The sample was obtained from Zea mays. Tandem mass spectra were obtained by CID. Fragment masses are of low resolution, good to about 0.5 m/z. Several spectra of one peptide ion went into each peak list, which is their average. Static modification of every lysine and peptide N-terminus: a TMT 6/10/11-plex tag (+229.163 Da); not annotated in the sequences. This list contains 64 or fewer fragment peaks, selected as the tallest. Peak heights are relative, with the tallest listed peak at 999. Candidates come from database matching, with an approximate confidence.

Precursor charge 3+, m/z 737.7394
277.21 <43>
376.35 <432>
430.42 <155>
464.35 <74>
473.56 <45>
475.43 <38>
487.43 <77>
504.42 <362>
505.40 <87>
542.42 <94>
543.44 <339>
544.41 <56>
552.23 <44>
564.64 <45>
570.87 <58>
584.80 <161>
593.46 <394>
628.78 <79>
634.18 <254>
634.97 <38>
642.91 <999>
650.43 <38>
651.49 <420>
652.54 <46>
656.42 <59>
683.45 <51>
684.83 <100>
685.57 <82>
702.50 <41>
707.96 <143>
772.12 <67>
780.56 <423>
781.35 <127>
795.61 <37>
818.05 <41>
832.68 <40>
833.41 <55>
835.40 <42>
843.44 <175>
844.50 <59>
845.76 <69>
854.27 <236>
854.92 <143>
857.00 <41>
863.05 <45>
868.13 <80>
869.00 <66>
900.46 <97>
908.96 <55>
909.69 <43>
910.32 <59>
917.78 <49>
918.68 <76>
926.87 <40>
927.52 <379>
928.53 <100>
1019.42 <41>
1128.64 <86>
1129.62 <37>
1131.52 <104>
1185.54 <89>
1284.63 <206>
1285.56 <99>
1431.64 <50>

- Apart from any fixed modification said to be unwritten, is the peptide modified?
  None to report.

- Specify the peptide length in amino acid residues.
  15 residues in total.

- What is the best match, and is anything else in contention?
  * TVIWNGPMGVFEFQK 0.99

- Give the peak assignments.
  y1 +K: 376.35
y2 +Q: 504.42
y3 +F: 651.49
y4 +E: 780.56
y5 +F: 927.52
y5^2+: 464.35
y7^2+ +GV: 542.42
y9^2+ +PM: 656.42
y10^2+ +G: 684.83
b2 +TV: 430.42
b3 +I: 543.44
b5 +WN: 843.44
b6 +G: 900.46
b8 +PM: 1128.64
b9 +G: 1185.54
b9^2+: 593.46
b10 +V: 1284.63
b10^2+: 642.91
b11 +F: 1431.64
b13^2+ +EF: 854.27
b14^2+ +Q: 918.68
y2-NH3: 487.43
b10-H2O^2+: 634.18
b12-H2O^2+: 772.12
b9-H2O^2+ or b9-NH3^2+: 584.80
y2 13C: 505.40
b3 13C: 544.41
y3 13C: 652.54
b5 13C: 844.50
y5 13C: 928.53
b8 13C: 1129.62
b10 13C: 1285.56

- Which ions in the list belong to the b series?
  b2, b3, b5, b6, b8, b9, b10, b11, b13 and b14.